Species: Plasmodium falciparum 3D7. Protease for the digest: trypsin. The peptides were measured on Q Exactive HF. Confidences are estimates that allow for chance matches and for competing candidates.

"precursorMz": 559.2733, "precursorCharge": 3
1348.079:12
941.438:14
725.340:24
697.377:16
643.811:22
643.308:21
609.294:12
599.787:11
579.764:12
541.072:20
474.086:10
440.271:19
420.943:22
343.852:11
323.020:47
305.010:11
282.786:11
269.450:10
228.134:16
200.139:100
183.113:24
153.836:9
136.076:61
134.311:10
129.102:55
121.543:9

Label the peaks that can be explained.
440.27 -> y(3) +HRK, 697.38 -> y(5) +QE, 941.44 -> y(7) +ED, 599.79 -> y(9)(2+) +EK, 643.31 -> y(10)(2+) +S, 228.13 -> b(2) +NL, 129.10 -> y(1)-H2O, 200.14 -> a(2), 136.08 -> Imm-Y, 643.81 -> y(10)(2+) 13C

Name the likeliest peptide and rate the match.
NLYSEKEDQEHRK
Confidence: very high, 99%